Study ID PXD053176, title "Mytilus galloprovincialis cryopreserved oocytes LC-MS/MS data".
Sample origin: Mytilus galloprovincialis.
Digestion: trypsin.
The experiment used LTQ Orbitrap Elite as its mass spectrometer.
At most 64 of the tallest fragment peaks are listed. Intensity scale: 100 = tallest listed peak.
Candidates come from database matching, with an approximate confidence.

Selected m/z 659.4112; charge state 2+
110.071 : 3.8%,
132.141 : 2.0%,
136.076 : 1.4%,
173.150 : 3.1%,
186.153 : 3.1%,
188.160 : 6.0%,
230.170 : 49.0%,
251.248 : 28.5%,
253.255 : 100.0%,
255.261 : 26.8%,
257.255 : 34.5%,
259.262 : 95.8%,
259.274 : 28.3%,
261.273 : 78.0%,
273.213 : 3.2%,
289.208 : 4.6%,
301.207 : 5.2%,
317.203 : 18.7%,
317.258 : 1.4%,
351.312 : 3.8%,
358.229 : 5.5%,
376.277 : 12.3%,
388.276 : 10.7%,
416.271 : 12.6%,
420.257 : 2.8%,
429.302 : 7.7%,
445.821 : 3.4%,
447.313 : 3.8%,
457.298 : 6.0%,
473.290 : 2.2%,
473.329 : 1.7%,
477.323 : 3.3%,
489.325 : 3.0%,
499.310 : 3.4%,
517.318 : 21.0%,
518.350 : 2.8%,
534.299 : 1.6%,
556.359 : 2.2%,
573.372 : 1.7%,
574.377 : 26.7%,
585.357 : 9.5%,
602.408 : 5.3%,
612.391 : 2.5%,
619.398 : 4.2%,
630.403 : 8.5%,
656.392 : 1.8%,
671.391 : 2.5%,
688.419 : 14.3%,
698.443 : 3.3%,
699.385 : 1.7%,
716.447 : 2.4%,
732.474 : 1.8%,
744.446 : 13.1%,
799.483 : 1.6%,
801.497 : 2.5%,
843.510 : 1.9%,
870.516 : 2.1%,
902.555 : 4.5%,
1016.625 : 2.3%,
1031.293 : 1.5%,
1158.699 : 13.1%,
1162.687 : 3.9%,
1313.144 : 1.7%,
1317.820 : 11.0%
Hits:
1. [+229.1629]-SVTINPTK[+229.1629], 0.99
Chemical formula: C53[13C]8H106N12[15N]2O17
Precursor error: +0.7 ppm
Matched intensity: 31%
Protein: Structural maintenance of chromosome 4 (MGAL_10B012263, A0A8B6ED05)
Position in protein: 1073-1080
Species: Mytilus galloprovincialis
Precursor neutral mass: 1316.808 Da
Residues the ladder does not order: none
Matched peaks:
230.17 → intact tag
289.21 → a1
317.20 → b1
376.28 → y1
388.28 → a2
416.27 → b2
477.32 → y2
489.33 → a3
499.31 → b3-18
517.32 → b3
574.38 → y3
602.41 → a4
612.39 → b4-18
630.40 → b4
671.39 → y4-17
688.42 → y4
716.45 → a5
744.45 → b5
801.50 → y5
902.56 → y6
1317.82 → prec